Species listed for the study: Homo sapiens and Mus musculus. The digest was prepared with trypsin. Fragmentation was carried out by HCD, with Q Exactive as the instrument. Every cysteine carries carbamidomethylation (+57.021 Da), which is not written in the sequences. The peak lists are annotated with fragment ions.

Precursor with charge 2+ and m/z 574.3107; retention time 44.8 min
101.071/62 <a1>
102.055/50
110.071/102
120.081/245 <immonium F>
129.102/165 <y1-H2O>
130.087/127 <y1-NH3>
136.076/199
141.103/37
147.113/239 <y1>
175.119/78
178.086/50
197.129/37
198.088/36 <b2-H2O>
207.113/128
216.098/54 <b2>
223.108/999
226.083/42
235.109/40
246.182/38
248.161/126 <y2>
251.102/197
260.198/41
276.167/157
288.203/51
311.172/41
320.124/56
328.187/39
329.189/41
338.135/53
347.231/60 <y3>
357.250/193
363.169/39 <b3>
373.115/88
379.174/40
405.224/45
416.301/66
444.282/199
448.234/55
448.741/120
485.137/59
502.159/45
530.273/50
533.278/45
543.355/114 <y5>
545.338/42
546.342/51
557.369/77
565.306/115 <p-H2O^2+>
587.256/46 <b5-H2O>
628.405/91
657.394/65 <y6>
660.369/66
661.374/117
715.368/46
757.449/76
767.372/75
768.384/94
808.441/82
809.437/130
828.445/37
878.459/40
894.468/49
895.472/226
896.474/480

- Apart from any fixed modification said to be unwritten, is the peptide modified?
  No, there is none to report.

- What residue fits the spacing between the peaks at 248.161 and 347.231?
  Difference 99.070, in line with valine (V) (residue mass 99.068).

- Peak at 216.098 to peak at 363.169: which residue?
  Subtraction gives 147.071, which matches the residue mass of phenylalanine (F) (147.068).

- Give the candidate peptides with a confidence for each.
  1. QSFQNPVVTK 99%
Apparently also in the isolation window: SYSFDEIRK/2 at m/z 572.78, with b2 251.102, b3 338.135, y3 416.301, y4 545.338, y5 660.369, y7 894.468